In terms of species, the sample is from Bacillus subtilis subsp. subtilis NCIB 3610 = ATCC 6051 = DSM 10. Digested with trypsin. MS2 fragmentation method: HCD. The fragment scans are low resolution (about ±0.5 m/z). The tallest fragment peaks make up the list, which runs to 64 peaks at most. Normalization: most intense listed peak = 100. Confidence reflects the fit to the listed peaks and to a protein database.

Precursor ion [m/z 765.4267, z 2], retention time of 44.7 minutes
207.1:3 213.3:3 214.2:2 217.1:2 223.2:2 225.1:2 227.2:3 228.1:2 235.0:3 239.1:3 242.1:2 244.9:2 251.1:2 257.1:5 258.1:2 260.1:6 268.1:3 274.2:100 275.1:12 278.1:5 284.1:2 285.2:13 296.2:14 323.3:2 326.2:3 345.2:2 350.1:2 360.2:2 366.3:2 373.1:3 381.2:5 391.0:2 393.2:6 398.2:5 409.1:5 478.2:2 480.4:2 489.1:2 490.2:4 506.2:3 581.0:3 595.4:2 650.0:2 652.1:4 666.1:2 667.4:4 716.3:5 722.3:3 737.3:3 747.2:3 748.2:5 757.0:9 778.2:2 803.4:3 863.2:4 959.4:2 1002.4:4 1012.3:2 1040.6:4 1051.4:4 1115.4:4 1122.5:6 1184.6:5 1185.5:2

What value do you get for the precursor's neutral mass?
First m/z − 1.00728, then × 2: 1528.839 Da.

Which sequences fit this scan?
NGLLIRFPETDVR, very strong

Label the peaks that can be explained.
274.2 y2 +VR
490.2 y4 +TD
716.3 y6 +PE
285.2 b3 +NGL
398.2 b4 +L
667.4 b6 +IR
1040.6 b9 +FPE
268.1 b3-NH3
381.2 b4-NH3

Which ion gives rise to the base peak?
The ion at m/z 274.2 is y2, corresponding to the last 2 residues (VR), charge 1+.

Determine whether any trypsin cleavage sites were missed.
The number of missed sites is 1: after R6.

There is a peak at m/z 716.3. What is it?
m/z 716.3 is labelled y6, which refers to the last 6 residues (PETDVR), charge 1+.